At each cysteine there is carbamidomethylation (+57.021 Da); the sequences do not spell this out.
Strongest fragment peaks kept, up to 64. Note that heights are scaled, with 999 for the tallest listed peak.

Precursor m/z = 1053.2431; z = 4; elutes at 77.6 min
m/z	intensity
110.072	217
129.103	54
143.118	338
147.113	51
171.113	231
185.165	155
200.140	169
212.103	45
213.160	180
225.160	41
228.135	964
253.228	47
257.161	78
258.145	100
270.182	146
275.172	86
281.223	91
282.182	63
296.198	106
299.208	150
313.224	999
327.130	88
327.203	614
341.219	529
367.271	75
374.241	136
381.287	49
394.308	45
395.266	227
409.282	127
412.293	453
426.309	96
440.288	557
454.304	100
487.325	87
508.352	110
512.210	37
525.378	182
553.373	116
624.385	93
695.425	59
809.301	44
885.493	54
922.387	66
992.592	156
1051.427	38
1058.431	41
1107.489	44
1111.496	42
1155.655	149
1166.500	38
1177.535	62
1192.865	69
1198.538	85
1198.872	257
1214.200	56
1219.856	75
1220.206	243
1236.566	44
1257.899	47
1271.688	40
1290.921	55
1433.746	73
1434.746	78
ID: LGGIVLPNDGQCHLENNM(ox)YTM(ox)SHYYDYPSIAHLVQK - highly likely
Theoretical neutral mass: 4208.9394 Da
Error: +0.9 ppm
Explained intensity: 73%
Cleavages seen: 14 of 35
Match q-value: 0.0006
Source protein: Integrin beta-1 (ITGB1, P05556)
Residues: 290-325
Protein's organism: Homo sapiens
Observed mass: 4208.943 Da
Stretches of unproven order: L1-G2, P7-Y24, Y25-D26, P28-I30
Peaks accounted for:
110.072	217	immonium H
129.103	54	y1-18
143.118	338	a2
147.113	51	y1
171.113	231	b2
185.165	155	internal-IV-28
200.140	169	a3
212.103	45	internal-PN
213.160	180	internal-IV
225.160	41	?
228.135	964	b3
253.228	47	?
257.161	78	y2-18
258.145	100	y2-17
270.182	146	internal-GIV
275.172	86	y2
281.223	91	?
282.182	63	?
296.198	106	?
299.208	150	?
313.224	999	a4
327.130	88	internal-PND
327.203	614	internal-GGIV
341.219	529	b4
367.271	75	?
374.241	136	y3
381.287	49	?
394.308	45	?
395.266	227	?
409.282	127	?
412.293	453	a5
426.309	96	?
440.288	557	b5
454.304	100	?
487.325	87	y4
508.352	110	?
512.210	37	internal-PNDGQ
525.378	182	a6
553.373	116	b6
624.385	93	y5
695.425	59	y6
809.301	44	?
885.493	54	?
922.387	66	?
992.592	156	y9
1051.427	38	?
1058.431	41	?
1107.489	44	?
1111.496	42	?
1155.655	149	y10
1166.500	38	?
1177.535	62	?
1192.865	69	?
1198.538	85	?
1198.872	257	?
1214.200	56	?
1219.856	75	?
1220.206	243	?
1236.566	44	?
1257.899	47	?
1271.688	40	?
1290.921	55	?
1433.746	73	y12
1434.746	78	y12 M+1

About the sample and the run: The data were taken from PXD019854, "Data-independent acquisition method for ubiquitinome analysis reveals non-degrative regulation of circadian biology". Organism(s): Homo sapiens. Recorded for this sample: strain: U2OS; material: cells; treatment: MG132 (proteasome inhibitor); dose: 10 µM; time: 4 h; medium: DMEM with 10% fetal bovine serum; extract: diGly (K-ε-GG) antibody enrichment; fraction: pool P1. Protease for the digest: trypsin. The instrument was Q Exactive, and the fragmentation method was HCD.